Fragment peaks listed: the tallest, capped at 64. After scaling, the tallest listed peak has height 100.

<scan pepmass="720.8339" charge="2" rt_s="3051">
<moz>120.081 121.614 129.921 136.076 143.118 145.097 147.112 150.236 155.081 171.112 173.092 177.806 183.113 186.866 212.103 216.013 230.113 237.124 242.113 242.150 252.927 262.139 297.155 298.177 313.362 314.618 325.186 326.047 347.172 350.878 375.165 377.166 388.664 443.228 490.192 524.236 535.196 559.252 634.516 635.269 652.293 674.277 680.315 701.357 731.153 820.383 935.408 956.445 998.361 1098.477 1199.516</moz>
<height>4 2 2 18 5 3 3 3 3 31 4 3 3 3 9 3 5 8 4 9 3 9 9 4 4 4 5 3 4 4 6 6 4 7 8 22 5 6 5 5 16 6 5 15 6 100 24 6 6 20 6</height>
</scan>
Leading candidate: LGATYDPAQFDDK (99%)
PTMs: none | Cleavages seen: 10 of 12 | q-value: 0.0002 | Species: Candidatus Thiodictyon | Residues the ladder does not order: L1-G2, P7-A8
Ions assigned:
120.081  F immonium
136.076  Y immonium
143.118  a(2)+
145.097  AT-CO internal
147.112  y(1)+
155.081  AT-H2O internal
171.112  b(2)+
173.092  AT internal
212.103  GAT-H2O internal
230.113  GAT internal
242.150  b(3)+
262.139  y(2)+
297.155  PAQ internal
325.186  b(4)-H2O+
347.172  AQF internal
377.166  y(3)+
524.236  y(4)+
559.252  PAQFD internal
635.269  y(5)-NH3+
652.293  y(5)+
674.277  PAQFDD internal
820.383  y(7)+
935.408  y(8)+
1098.477  y(9)+
1199.516  y(10)+

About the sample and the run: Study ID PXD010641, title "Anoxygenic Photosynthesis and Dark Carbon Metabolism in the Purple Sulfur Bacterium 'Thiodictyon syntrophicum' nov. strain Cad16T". Origin (species): Candidatus Thiodictyon syntrophicum str. Cad16. The sample: strain: Cad16T; genome: GCA_002813775.1; material: cells from in situ dialysis bag culture; medium: autotrophic Pfennig's medium II; setting: Lake Cadagno chemocline, in situ. Protein digestion was performed with trypsin. The instrument was Q Exactive, and the fragmentation method was HCD.